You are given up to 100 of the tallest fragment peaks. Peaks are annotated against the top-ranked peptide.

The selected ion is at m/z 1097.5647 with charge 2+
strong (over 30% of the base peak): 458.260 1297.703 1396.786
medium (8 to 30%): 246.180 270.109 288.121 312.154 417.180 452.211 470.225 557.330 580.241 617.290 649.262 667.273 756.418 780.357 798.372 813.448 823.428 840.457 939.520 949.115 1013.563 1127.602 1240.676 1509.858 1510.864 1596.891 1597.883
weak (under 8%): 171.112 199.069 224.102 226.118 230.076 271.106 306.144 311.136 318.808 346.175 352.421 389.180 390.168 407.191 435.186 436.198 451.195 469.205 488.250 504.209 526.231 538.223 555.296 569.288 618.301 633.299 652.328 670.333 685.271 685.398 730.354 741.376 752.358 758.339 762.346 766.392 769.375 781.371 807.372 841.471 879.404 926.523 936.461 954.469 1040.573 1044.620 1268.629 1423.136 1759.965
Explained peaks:
y2 246.180
y4 458.260
y5 557.330
y6 685.398
y7 756.418
y8 813.448
y9 926.523
y10 1013.563
y11 1127.602
y12 1240.676
y13 1297.703
y14 1396.786
y15 1509.858
y16 1596.891
y17 1759.965
b3 288.121
b4 435.186
b6 685.271
b7 798.372
b9 954.469
b12 1268.629
y11-H2O 2+ 555.296
b2-H2O 199.069
b3-H2O 270.109
b4-H2O 417.180
b5-H2O 580.241
b6-H2O 667.273
b7-H2O 780.357
b9-H2O 936.461
a4 407.191
internal GL 171.112
internal SAF 306.144
internal VPD 312.154
internal SAFY 469.205
y15 iso1 1510.864
Potential peptides:
#1 ESAFYSIVGLNSLGAQVPDVK [0.99]
Modifications: none | Matched intensity: 66% | Termini: one end was not made by the enzyme | Order taken from the database: E1-A3, P18-D19, V20-K21

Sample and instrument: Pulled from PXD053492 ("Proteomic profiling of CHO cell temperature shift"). The sample was sourced from Cricetulus griseus. Conditions of this sample: strain: CHO-K1 (monoclonal antibody producing); material: cells; medium: SFM-II; treatment: 37 °C (no shift). Protein digestion was performed with trypsin. The measurements used Orbitrap Eclipse as the mass spectrometer and HCD for fragmentation.